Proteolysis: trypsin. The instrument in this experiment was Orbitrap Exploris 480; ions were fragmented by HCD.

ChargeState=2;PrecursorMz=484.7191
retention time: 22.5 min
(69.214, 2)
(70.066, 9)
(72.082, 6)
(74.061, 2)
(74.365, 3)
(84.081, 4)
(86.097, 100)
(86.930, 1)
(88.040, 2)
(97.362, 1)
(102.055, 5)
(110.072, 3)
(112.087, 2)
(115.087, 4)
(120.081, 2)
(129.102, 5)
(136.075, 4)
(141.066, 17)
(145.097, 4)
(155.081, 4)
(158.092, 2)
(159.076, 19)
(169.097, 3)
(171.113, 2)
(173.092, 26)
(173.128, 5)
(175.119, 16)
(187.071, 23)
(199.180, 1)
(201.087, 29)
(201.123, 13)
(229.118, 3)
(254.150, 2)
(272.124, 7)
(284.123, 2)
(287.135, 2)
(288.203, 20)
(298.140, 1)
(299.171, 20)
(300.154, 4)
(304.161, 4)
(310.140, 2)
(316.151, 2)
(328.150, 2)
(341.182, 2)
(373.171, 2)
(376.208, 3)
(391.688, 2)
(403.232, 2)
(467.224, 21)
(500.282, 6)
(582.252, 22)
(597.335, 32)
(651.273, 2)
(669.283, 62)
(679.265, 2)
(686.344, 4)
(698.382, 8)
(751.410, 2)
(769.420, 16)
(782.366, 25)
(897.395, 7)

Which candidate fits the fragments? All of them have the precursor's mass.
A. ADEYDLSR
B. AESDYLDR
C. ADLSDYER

C: ADLSDYER.

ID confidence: 0.99
Interpreted peaks:
imm. L/I 86.097
y5+ 669.283
y6+ 782.366
b2+ 187.071
y4+ 582.252
y3+ 467.224
a2+ 159.076
y1+ 175.119
int LS 201.123
y7+ 897.395
imm. E 102.055
int LS-CO 173.128
b3+ 300.154
imm. Y 136.075
y2+ 304.161
int DL 229.118
y1-NH3+ 158.092
y2-NH3+ 287.135
y5-H2O+ 651.273
imm. D 88.040
int DLS 316.151
y6++ 391.688
imm. R-NH3 112.087
int DLS-H2O 298.140
Further peaks fit a co-eluting peptide: AEATPPDLR/2 at m/z 485.25, with b2+ 201.087, b3+ 272.124, y2+ 288.203, b4+ 373.171, y3+ 403.232, y4+ 500.282, y5+ 597.335, y6+ 698.382, y7+ 769.420